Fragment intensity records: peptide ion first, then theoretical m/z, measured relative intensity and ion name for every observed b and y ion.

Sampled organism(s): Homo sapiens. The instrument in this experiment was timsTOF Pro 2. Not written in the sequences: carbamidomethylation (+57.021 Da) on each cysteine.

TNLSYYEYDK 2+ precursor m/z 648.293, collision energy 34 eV
1) {1080.488, 0.662} "y8"
2) {967.404, 0.675} "y7"
3) {880.372, 0.597} "y6"
4) {717.309, 1.000} "y5"
5) {579.277, 0.559} "b5"
6) {554.246, 0.753} "y4"
7) {425.203, 0.299} "y3"
8) {416.214, 0.649} "b4"
9) {262.140, 0.325} "y2"
10) {216.098, 0.766} "b2"

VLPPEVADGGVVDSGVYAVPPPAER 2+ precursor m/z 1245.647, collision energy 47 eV
1) {1248.647, 1.000} "b13"
2) {1155.616, 0.167} "y11"
3) {666.357, 0.153} "y6"
4) {635.376, 0.375} "b6"
5) {536.308, 0.569} "b5"

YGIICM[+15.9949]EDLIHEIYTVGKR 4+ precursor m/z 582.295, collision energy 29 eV
1) {1111.480, 0.114} "b9"
2) {1102.600, 0.125} "y9"
3) {998.396, 0.170} "b8"
4) {965.541, 0.114} "y8"
5) {940.456, 0.511} "y15²⁺"
6) {860.440, 0.352} "y14²⁺"
7) {836.499, 0.114} "y7"
8) {786.923, 0.125} "y13²⁺"
9) {723.415, 0.284} "y6"
10) {722.401, 0.375} "y12²⁺"
11) {664.888, 0.307} "y11²⁺"
12) {560.352, 1.000} "y5"
13) {551.804, 0.511} "y9²⁺"
14) {459.304, 0.455} "y4"
15) {447.260, 0.386} "b4"
16) {360.235, 0.943} "y3"
17) {334.176, 0.318} "b3"

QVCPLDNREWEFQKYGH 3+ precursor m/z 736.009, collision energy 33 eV
1) {1493.692, 0.645} "y11"
2) {1112.515, 0.144} "b9"
3) {1094.505, 0.144} "y8"
4) {1039.481, 0.278} "y16²⁺"
5) {1025.976, 0.700} "b16²⁺"
6) {989.947, 0.322} "y15²⁺"
7) {909.932, 1.000} "y14²⁺"
8) {861.405, 0.156} "y13²⁺"
9) {804.863, 0.656} "y12²⁺"
10) {779.383, 0.444} "y6"
11) {747.350, 0.800} "y11²⁺"
12) {690.328, 0.544} "y10²⁺"
13) {632.315, 0.233} "y5"
14) {547.756, 0.433} "y8²⁺"
15) {504.257, 0.256} "y4"
16) {388.165, 0.589} "b3"
17) {376.162, 0.745} "y3"
18) {228.134, 0.311} "b2"

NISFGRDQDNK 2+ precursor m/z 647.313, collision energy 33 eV
1) {1179.575, 0.419} "y10"
2) {1147.513, 1.000} "b10"
3) {1066.491, 0.709} "y9"
4) {1033.470, 0.968} "b9"
5) {979.459, 0.371} "y8"
6) {832.391, 0.581} "y7"
7) {790.384, 0.161} "b7"
8) {675.357, 0.403} "b6"
9) {504.241, 0.210} "y4"
10) {315.166, 0.548} "b3"
11) {261.156, 0.210} "y2"